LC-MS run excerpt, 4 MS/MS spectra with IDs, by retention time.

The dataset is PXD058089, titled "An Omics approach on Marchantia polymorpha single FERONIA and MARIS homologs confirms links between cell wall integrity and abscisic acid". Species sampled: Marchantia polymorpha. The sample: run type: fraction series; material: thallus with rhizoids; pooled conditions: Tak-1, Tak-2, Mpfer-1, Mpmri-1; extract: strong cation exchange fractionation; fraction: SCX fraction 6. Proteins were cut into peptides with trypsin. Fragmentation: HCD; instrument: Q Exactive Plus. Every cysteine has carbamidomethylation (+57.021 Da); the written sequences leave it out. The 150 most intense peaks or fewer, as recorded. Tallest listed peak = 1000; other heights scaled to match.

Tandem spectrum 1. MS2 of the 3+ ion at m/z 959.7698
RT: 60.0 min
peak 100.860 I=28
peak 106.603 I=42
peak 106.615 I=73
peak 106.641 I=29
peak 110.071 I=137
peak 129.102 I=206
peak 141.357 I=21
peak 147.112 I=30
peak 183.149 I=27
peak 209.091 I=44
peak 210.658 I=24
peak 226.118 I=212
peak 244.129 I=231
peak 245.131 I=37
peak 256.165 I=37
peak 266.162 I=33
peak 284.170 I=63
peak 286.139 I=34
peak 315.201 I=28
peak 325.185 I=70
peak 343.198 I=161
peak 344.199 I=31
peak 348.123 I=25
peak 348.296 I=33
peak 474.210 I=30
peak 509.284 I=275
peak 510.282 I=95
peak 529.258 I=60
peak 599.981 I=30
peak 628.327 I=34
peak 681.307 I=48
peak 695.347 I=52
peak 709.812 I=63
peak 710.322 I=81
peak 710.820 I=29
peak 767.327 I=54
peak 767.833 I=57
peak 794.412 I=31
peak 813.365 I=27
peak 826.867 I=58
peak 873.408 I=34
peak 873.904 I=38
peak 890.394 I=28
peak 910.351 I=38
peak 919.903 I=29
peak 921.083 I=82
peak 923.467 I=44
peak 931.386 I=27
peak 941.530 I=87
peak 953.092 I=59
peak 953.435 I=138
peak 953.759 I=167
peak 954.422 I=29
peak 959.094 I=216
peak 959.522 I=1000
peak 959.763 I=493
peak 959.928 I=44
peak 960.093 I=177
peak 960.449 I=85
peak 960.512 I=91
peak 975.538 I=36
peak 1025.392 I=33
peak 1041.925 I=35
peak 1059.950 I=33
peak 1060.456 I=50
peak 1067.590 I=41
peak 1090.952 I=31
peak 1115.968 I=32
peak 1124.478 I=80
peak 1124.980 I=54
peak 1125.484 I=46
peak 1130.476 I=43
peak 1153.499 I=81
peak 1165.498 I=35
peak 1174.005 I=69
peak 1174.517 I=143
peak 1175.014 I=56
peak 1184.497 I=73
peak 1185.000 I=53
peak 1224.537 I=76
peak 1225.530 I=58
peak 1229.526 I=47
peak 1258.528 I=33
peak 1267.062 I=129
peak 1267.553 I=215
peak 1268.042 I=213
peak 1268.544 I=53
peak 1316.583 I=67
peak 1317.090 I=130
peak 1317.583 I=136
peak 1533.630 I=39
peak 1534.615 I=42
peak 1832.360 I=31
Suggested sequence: DKVGEVEEEDVIDGHADDEVADGPAHK as its M+2 isotope, almost certain
Matched intensity: 51%
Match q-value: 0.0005
Neutral mass: 2876.288 Da (M+2 peak)
Explained peaks:
m/z 147.11: y1 +K
m/z 284.17: y2 +H
m/z 509.28: y5 +GPA
m/z 695.35: y7 +AD
m/z 794.41: y8 +V
m/z 923.47: y9 +E
m/z 1153.50: y11 +DD
m/z 1224.54: y12 +A
m/z 681.31: y13++ +H
m/z 709.81: y14++ +G
m/z 1533.63: y15 +D
m/z 767.33: y15++
m/z 873.41: y17++ +VI
m/z 1059.95: y20++ +EED
m/z 1124.48: y21++ +E
m/z 1174.01: y22++ +V
m/z 1267.06: y24++ +GE
m/z 1316.58: y25++ +V
m/z 244.13: b2 +DK
m/z 343.20: b3 +V
m/z 529.26: b5 +GE
m/z 628.33: b6 +V
m/z 1130.48: b10
m/z 1090.95: b20++
m/z 129.10: y1-H2O
m/z 266.16: y2-H2O
m/z 1115.97: y21-NH3++
m/z 1165.50: y22-NH3++
m/z 1229.53: y23-H2O++
m/z 1258.53: y24-NH3++
m/z 226.12: b2-H2O
m/z 325.19: b3-H2O
m/z 315.20: a3
m/z 953.09: precursor-H2O+++
m/z 953.44: precursor-NH3+++
m/z 959.09: precursor+++
m/z 286.14: internal VGE
m/z 110.07: imm. H
m/z 245.13: b2 isotope
m/z 344.20: b3 isotope
m/z 510.28: y5 isotope
m/z 767.83: y15++ isotope
m/z 873.90: y17++ isotope
m/z 1060.46: y20++ isotope
m/z 1124.98: y21++ isotope
m/z 1125.48: y21++ 2nd isotope
m/z 1225.53: y12 isotope
m/z 1267.55: y24++ isotope
m/z 1317.09: y25++ isotope
m/z 1317.58: y25++ 2nd isotope

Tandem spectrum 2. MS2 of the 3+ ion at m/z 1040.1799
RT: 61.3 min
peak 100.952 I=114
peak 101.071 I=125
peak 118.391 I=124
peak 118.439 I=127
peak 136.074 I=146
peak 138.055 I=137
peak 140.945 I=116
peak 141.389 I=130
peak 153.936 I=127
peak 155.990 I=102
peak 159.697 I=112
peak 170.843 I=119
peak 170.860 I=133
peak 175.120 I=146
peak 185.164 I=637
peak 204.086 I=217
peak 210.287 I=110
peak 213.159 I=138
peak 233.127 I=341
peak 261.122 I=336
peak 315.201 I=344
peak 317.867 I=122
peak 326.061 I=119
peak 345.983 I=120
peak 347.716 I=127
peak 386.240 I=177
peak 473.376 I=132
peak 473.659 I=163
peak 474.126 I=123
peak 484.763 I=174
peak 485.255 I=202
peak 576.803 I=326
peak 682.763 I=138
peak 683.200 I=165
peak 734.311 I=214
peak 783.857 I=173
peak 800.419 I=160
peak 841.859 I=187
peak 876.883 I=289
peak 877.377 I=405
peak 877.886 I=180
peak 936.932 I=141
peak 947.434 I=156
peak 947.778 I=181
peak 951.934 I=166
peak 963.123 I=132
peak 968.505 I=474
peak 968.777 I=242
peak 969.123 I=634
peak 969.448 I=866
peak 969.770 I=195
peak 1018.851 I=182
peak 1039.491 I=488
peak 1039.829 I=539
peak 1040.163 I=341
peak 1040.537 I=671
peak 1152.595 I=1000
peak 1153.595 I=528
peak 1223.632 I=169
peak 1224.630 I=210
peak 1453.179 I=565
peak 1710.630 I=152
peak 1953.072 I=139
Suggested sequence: LVPYLSKEEDKDM(ox)DVDAPSPAGQTQAPAK as its M+2 isotope, highly likely
Matched intensity: 30%
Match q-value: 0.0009
Neutral mass: 3117.518 Da (M+2 peak)
Explained peaks:
m/z 315.20: y3 +PAK
m/z 386.24: y4 +A
m/z 800.42: y8
m/z 968.51: y10 +PA
m/z 484.76: y10++
m/z 1152.60: y12 +PS
m/z 576.80: y12++
m/z 1223.63: y13 +A
m/z 213.16: b2 +LV
m/z 947.43: b16++
m/z 185.16: a2
m/z 101.07: imm. Q
m/z 136.07: imm. Y
m/z 1153.60: y12 isotope
m/z 1224.63: y13 isotope

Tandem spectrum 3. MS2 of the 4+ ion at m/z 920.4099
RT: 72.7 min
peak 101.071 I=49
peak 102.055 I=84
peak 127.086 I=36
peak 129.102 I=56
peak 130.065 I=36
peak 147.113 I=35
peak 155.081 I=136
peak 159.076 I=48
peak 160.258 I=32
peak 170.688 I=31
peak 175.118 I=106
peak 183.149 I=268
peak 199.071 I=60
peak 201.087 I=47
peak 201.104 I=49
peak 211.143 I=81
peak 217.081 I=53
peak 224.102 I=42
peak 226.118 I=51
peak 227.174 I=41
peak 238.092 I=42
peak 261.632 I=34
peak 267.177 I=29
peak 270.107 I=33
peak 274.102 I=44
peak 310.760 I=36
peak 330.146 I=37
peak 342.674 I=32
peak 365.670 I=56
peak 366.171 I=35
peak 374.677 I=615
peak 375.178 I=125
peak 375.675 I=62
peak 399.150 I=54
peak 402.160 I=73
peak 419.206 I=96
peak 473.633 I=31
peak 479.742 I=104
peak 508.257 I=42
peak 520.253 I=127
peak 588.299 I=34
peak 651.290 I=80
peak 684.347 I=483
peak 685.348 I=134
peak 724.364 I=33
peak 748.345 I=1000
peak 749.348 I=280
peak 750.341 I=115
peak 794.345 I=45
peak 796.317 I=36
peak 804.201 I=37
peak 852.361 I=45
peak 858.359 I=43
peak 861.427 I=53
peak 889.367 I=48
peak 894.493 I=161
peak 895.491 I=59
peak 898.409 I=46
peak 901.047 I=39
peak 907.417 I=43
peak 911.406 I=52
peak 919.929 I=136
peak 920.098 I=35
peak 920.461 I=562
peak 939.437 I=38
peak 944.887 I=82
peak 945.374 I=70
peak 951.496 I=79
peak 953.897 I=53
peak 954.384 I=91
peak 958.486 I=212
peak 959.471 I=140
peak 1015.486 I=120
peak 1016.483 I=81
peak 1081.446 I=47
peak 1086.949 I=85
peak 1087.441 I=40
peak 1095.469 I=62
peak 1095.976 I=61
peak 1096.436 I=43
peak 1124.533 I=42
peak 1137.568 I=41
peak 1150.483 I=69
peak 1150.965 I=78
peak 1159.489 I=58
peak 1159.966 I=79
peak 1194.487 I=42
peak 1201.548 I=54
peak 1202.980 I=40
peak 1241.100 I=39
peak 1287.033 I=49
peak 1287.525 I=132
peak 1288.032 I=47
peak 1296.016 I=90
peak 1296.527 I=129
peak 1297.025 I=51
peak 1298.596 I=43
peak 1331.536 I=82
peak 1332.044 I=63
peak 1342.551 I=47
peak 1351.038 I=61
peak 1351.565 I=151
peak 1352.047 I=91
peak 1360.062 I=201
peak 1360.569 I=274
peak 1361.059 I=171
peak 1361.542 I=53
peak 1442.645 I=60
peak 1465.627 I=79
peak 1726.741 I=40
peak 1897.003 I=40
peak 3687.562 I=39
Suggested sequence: ESAEDDESNKTSEAQREPWQSADAGPLPMTPM(ox)R as its M+2 isotope, highly likely
Matched intensity: 70%
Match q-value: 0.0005
Neutral mass: 3677.610 Da (M+2 peak)
Explained peaks:
m/z 175.12: y1 +R
m/z 419.21: y3 +PM(ox)
m/z 520.25: y4 +T
m/z 651.29: y5 +M
m/z 748.35: y6 +P
m/z 374.68: y6++
m/z 861.43: y7 +L
m/z 958.49: y8 +P
m/z 479.74: y8++
m/z 1015.49: y9 +G
m/z 508.26: y9++
m/z 1201.55: y11 +DA
m/z 217.08: b2 +ES
m/z 889.37: b16++
m/z 953.90: b17++ +E
m/z 1095.47: b19++ +PW
m/z 1159.49: b20++ +Q
m/z 1296.02: b23++ +SAD
m/z 1331.54: b24++ +A
m/z 1360.06: b25++ +G
m/z 684.35: y6-CH4SO
m/z 342.67: y6-CH4SO++
m/z 365.67: y6-H2O++
m/z 1137.57: y11-CH4SO
m/z 1442.65: y26-NH3++
m/z 199.07: b2-H2O
m/z 270.11: b3-H2O
m/z 399.15: b4-H2O
m/z 944.89: b17-H2O++
m/z 945.37: b17-NH3++
m/z 1086.95: b19-NH3++
m/z 1150.48: b20-H2O++
m/z 1150.97: b20-NH3++
m/z 1194.49: b21-NH3++
m/z 1287.03: b23-H2O++
m/z 1287.53: b23-NH3++
m/z 1351.04: b25-H2O++
m/z 1351.57: b25-NH3++
m/z 102.06: a1
m/z 127.09: internal GP-CO
m/z 155.08: internal GP
m/z 159.08: internal SA
m/z 183.15: internal PL-CO
m/z 201.09: internal AE
m/z 211.14: internal PL
m/z 226.12: internal AGP
m/z 274.10: internal SAD
m/z 330.15: internal PMT
m/z 402.16: internal QSAD
m/z 101.07: imm. Q
m/z 366.17: y6-H2O++ isotope
m/z 375.18: y6++ isotope
m/z 685.35: y6-CH4SO isotope
m/z 749.35: y6 isotope
m/z 1016.48: y9 isotope
m/z 1095.98: b19++ isotope
m/z 1288.03: b23-NH3++ isotope
m/z 1296.53: b23++ isotope
m/z 1297.03: b23++ 2nd isotope
m/z 1332.04: b24++ isotope
m/z 1360.57: b25++ isotope
m/z 1361.06: b25++ 2nd isotope

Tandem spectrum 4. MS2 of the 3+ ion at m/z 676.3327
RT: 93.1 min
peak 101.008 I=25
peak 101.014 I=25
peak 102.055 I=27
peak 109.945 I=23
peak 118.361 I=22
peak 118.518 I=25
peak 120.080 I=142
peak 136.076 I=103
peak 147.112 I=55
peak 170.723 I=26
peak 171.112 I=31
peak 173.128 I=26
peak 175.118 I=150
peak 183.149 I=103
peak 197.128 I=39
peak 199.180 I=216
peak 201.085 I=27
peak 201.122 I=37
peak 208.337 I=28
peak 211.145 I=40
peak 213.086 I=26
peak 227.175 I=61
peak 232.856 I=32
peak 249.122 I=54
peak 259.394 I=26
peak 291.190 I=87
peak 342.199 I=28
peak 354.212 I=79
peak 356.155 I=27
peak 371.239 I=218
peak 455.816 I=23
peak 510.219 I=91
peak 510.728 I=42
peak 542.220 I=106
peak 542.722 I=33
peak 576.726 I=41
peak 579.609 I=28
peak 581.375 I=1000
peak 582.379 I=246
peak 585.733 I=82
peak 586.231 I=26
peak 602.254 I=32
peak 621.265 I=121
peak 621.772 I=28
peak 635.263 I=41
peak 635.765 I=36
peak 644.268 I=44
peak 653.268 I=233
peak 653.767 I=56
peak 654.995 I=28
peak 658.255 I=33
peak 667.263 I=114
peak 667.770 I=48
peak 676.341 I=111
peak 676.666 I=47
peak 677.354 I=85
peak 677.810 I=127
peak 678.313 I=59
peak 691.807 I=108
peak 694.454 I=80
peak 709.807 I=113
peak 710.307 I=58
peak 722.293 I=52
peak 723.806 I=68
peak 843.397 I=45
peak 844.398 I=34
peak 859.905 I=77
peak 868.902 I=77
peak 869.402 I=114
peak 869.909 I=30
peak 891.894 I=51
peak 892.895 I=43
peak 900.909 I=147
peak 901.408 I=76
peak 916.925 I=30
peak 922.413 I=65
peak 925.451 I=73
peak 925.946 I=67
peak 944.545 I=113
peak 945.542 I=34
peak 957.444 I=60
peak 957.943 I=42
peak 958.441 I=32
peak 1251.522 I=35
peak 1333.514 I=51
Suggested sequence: ILDLM(ox)DNVDSYIPIPVR plus a calcium ion in place of two protons (+37.947 Da), site not determined, highly likely
Neutral mass: 2025.976 Da
Explained peaks:
m/z 175.12: y1 +R
m/z 371.24: y3 +PV
m/z 581.38: y5 +PI
m/z 291.19: y5++
m/z 694.45: y6 +I
m/z 944.55: y8 +SY
m/z 843.40: y14++
m/z 900.91: y15++ +D
m/z 957.44: y16++ +L
m/z 227.18: b2 +IL
m/z 342.20: b3 +D
m/z 1333.51: b11
m/z 354.21: y3-NH3
m/z 868.90: y15-CH4SO++
m/z 891.89: y15-H2O++
m/z 925.45: y16-CH4SO++
m/z 199.18: a2
m/z 655.00: precursor-CH4SO+++
m/z 183.15: internal IP-CO
m/z 197.13: internal PV
m/z 211.15: internal IP
m/z 136.08: imm. Y
m/z 582.38: y5 isotope
m/z 869.40: y15-CH4SO++ isotope
m/z 869.91: y15-CH4SO++ 2nd isotope
m/z 901.41: y15++ isotope
m/z 925.95: y16-CH4SO++ isotope
m/z 945.54: y8 isotope
m/z 957.94: y16++ isotope
m/z 958.44: y16++ 2nd isotope